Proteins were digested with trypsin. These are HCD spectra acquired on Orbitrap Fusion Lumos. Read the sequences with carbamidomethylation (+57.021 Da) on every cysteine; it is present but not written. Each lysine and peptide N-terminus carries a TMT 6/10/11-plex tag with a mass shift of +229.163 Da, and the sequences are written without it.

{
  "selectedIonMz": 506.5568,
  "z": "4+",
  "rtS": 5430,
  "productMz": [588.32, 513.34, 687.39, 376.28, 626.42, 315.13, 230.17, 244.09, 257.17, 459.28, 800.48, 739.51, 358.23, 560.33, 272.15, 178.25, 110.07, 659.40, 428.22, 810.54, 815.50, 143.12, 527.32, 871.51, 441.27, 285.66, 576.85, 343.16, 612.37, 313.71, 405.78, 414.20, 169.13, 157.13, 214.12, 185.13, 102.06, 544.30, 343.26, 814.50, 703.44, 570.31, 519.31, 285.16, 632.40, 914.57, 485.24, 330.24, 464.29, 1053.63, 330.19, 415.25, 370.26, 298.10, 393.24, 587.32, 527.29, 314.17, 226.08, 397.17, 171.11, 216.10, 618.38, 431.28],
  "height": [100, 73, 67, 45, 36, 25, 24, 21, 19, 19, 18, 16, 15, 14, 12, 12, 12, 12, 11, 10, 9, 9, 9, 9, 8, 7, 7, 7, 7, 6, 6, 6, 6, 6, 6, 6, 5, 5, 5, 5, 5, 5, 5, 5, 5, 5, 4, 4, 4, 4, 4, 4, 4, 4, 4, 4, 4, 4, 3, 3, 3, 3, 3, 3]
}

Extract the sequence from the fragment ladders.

The precursor m/z of 506.5568 at charge 4+ translates to a neutral mass of 2022.198 Da.

y series from the C-terminal end, starting value H2O + H+ (19.018):
y1 376.28: +357.26 = K(+229.16)
y2 513.34: +137.06 = H
y3 626.42: +113.08 = L/I
y4 739.51: +113.09 = L/I
y5 810.54: +71.03 = A
y7 1053.63: +243.09 = possibly D + Q, or E + N, or G + W (order not shown)
From the end of the y ladder to the whole peptide (MH+): 969.58 = residues not identified by this step

Stepping through the b ions from the N-terminus, beginning from a proton (1.007):
b1 358.23: +357.22 = Q with the terminal +229.16
b2 459.28: +101.05 = T
b3 588.32: +129.04 = E
b4 687.39: +99.07 = V
b5 800.48: +113.09 = L/I
b6 871.51: +71.03 = A

The complement of y 1053.63 lies 99.07 from b 871.51: V

Putting the steps together: QTEVLAV<gap 243.09>ALLHK. This is not a full sequence. L is written for L/I.

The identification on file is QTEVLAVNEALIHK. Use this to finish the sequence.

Gap 243.09 -> NE (243.086)
Total: 2022.188 Da calculated, 2022.198 Da from the precursor.

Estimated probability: 99%
Peak annotations:
  102.06 E immonium
  110.07 H immonium
  143.12 internal AV-CO
  157.13 internal LA-CO
  171.11 internal AV
  185.13 internal LA
  214.12 internal VN
  216.10 internal NE-CO
  226.08 internal NE-H2O
  230.17 cleaved tag
  244.09 internal NE
  257.17 y2++
  285.16 internal AVN
  313.71 y3++
  314.17 internal EAL
  315.13 internal NEA
  330.24 a1
  343.16 internal VNE
  358.23 b1
  370.26 y4++
  376.28 y1
  405.78 y5++
  414.20 internal AVNE
  428.22 internal NEAL
  431.28 a2
  441.27 b2-H2O
  459.28 b2
  513.34 y2
  527.32 y7++
  560.33 a3
  570.31 b3-H2O
  576.85 y8++
  588.32 b3
  612.37 y9++
  626.42 y3
  659.40 a4
  687.39 b4
  739.51 y4
  800.48 b5
  810.54 y5
  871.51 b6
  1053.63 y7